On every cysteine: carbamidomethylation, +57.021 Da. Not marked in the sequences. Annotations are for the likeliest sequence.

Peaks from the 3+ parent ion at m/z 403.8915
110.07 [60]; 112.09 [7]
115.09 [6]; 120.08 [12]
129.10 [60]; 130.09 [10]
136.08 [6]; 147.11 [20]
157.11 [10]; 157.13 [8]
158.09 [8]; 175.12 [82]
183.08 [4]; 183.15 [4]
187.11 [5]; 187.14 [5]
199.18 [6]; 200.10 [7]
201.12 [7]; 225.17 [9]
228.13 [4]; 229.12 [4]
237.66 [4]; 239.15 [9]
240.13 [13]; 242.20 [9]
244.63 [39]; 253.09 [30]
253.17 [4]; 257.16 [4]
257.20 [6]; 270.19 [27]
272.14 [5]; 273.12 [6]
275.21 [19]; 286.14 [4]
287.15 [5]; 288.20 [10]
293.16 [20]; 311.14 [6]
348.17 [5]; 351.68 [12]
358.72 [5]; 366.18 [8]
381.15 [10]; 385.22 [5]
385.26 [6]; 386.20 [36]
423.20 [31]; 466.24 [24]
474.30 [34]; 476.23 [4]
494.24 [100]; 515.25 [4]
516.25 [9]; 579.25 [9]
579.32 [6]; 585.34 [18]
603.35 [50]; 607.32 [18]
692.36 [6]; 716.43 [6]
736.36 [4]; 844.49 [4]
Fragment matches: y(1) at 147.11; y(2) at 275.21; y(4) at 474.30; y(4)²⁺ at 237.66; y(5) at 603.35; y(6) at 716.43; y(6)²⁺ at 358.72; y(8) at 844.49; b(2) at 253.09; b(3) at 366.18; b(4) at 423.20; b(5) at 494.24; b(6) at 607.32; b(7) at 736.36; y(1)-H2O at 129.10; y(1)-NH3 at 130.09; y(2)-H2O at 257.20; y(3)-H2O at 385.26; y(5)-H2O at 585.34; b(3)-H2O at 348.17; b(5)-H2O at 476.23; a(5) at 466.24; a(6) at 579.32; int(AQ) at 200.10; int(DI-CO) at 201.12; int(DI) at 229.12; int(QK) at 257.16; imm. H at 110.07
Possible sequences:
  HDIGAIEAQKK (near certain, 99%)
PTMs: none
Precursor error: +1.1 ppm
Explained intensity: 57%
Backbone bonds with an ion: 8 of 10
Peptide ends: one end was not made by the enzyme

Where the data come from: Proteins were cut into peptides with trypsin. Fragmentation by HCD; spectra measured on Orbitrap Exploris 480.